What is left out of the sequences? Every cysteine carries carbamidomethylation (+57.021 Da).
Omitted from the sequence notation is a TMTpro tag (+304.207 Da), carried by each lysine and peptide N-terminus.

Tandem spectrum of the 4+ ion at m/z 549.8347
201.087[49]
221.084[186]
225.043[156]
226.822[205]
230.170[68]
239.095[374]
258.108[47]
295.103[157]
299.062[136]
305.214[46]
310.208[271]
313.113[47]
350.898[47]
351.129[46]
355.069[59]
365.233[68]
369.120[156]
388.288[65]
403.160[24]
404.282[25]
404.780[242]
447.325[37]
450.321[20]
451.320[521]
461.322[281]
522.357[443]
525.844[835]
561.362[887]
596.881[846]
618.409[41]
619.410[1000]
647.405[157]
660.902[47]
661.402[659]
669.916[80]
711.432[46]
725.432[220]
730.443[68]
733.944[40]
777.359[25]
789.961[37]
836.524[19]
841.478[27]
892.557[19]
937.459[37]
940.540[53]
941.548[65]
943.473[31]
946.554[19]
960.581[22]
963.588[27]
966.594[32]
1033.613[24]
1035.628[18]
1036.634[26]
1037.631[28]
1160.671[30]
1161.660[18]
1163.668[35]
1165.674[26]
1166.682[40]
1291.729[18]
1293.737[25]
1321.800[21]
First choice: AKIEAAEQQPAK
Estimated confidence: 99%
Not ruled out: none
Molecular formula: C79[13C]21H169N19[15N]6O28
Cleavages seen: 10 of 11
Protein's organism: Bdellovibrio bacteriovorus
Measured neutral mass: 2195.310 Da
Order taken from the database: A1-K2
Peak labels: 201.09 is int EA | 258.11 is int EQ | 305.21 is tag ion | 310.21 is y3^2 | 404.78 is b2^2 | 451.32 is y1 | 461.32 is b3^2 | 522.36 is y2 | 525.84 is b4^2 | 561.36 is b5^2 | 596.88 is b6^2 | 619.41 is y3 | 661.40 is b7^2 | 725.43 is b8^2 | 730.44 is y4-NH3 | 1321.80 is b7

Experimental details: The specimen is from Bdellovibrio bacteriovorus HD100. The study measures the proteome of the predatory bacterium Bdellovibrio bacteriovorus HD100 across its whole predatory life cycle on Escherichia coli K-12 MG1655 prey, sampling from 15 min to 7 h after mixing, plus attack-phase predator and prey-only controls. Each biological replicate (five in total) was TMTpro 18-plex labelled with a pooled reference, then fractionated at high pH before LC-MS/MS. Experimental condition: strain: HD100 and K-12 MG1655; material: cell pellet; genotype: wild type; medium: Ca/HEPES buffer. The proteins were cleaved with trypsin. Source instrument: Orbitrap Fusion Lumos.